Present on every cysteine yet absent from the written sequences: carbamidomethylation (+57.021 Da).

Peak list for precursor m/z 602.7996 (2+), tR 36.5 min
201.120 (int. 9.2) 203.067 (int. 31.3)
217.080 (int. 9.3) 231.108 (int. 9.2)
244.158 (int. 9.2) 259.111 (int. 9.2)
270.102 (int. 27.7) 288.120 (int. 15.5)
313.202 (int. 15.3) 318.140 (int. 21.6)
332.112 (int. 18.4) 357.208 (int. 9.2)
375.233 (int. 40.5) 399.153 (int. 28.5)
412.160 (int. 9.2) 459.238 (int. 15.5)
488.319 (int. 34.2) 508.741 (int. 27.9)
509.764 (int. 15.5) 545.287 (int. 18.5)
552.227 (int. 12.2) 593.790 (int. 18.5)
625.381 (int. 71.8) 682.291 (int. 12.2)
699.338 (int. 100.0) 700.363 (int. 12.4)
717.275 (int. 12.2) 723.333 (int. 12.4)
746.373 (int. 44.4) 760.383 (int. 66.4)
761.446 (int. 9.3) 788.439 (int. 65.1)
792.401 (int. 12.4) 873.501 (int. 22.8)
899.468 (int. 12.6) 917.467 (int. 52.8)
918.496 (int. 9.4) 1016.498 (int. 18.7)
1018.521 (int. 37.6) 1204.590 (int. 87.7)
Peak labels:
375.233	y3
488.319	y4
625.381	y5
788.439	y6
917.467	y7
459.238	y7^2+
1018.521	y8
509.764	y8^2+
545.287	y9^2+
288.120	b3
717.275	b6
899.468	y7-H2O
270.102	b3-H2O
399.153	b4-H2O
593.790	parent-H2O^2+
1204.590	parent
Candidate peptides:
#1 DATEYHLTVR, probability 99%
Modified residues: none | Molecular formula: C52H81N15O18 | Calculated monoisotopic mass: 1203.5884 Da | Explained intensity: 52% | Backbone bonds with an ion: 7 of 9 | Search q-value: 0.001 | Order not shown by the fragments: T8-R10

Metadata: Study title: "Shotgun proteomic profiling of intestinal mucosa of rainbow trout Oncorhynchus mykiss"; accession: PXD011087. The sample analysed here came from Oncorhynchus mykiss. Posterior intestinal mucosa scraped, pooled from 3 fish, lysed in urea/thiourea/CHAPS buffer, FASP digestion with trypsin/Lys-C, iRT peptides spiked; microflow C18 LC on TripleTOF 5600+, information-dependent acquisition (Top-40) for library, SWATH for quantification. Conditions of this sample: material: posterior intestinal mucosa; treatment: Yersinia ruckeri biotype 2 (A7959-11) bath exposure; time: 3 days post exposure; extract: FASP tryptic digest. Enzyme used for proteolysis: trypsin. For these measurements the instrument was TripleTOF 5600.